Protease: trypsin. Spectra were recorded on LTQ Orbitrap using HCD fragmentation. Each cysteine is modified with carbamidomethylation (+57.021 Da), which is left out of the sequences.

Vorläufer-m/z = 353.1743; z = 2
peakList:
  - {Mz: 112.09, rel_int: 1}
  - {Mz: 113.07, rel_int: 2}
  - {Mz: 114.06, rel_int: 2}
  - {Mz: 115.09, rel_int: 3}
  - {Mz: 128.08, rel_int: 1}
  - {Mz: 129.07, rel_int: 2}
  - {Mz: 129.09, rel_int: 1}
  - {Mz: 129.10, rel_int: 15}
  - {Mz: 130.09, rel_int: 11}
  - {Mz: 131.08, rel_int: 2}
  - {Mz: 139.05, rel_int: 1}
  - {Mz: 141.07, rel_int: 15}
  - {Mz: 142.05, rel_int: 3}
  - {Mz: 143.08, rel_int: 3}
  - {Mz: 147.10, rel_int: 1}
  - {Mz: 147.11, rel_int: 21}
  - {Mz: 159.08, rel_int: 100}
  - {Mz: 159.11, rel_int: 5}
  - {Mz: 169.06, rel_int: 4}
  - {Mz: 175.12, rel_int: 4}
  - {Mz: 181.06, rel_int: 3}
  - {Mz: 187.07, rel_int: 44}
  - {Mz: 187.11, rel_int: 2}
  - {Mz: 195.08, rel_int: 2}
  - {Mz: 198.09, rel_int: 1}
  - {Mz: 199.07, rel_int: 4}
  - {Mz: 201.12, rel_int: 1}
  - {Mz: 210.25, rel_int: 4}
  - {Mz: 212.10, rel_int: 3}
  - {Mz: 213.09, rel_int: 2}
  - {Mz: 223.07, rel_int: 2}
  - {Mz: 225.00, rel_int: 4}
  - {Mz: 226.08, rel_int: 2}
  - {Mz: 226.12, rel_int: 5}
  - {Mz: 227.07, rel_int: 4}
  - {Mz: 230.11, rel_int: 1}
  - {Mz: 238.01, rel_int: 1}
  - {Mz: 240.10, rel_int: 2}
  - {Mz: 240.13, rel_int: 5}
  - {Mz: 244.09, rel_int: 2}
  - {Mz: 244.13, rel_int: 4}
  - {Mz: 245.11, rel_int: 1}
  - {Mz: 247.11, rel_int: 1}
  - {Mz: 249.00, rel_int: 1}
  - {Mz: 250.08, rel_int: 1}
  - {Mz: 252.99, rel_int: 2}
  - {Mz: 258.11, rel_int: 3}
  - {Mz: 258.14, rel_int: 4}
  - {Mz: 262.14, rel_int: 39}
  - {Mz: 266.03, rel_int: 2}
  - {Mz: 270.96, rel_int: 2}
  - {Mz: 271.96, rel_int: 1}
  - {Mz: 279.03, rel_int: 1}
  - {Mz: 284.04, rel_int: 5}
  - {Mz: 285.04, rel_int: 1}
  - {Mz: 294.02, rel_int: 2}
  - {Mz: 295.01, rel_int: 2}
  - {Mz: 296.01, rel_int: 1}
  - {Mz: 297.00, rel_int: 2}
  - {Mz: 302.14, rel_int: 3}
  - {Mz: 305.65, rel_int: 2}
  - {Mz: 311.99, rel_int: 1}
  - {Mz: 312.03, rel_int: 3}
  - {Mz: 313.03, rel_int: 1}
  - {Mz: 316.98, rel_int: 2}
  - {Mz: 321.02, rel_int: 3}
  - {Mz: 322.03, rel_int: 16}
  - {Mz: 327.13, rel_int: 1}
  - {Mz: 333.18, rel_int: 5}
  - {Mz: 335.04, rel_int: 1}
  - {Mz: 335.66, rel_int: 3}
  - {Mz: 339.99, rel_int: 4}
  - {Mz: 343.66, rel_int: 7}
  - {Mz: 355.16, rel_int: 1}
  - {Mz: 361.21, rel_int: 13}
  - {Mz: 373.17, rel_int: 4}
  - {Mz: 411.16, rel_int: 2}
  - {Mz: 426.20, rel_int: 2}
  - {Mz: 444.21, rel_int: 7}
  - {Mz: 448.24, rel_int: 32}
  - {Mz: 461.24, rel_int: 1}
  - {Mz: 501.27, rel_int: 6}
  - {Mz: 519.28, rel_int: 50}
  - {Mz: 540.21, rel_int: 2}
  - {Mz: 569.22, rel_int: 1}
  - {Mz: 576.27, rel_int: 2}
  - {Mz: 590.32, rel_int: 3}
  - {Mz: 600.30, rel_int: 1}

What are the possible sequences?
DAASVDK
Match probability: 99%

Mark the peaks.
159.08 -> a2, 519.28 -> y5, 187.07 -> b2, 262.14 -> y2, 448.24 -> y4, 147.11 -> y1, 129.10 -> y1-H2O, 361.21 -> y3, 130.09 -> y1-NH3, 444.21 -> b5, 501.27 -> y5-H2O, 159.11 -> int SV-CO, 244.13 -> y2-H2O, 169.06 -> b2-H2O, 373.17 -> int ASVD, 258.11 -> b3, 590.32 -> y6, 115.09 -> int AA-CO, 302.14 -> int SVD, 143.08 -> int AA, 187.11 -> int SV, 240.10 -> b3-H2O, 426.20 -> b5-H2O, 245.11 -> y2-NH3, 230.11 -> a3, 327.13 -> b4-H2O

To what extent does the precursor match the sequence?
Calculation gives m/z 353.1743, hence an error of -0.1 ppm.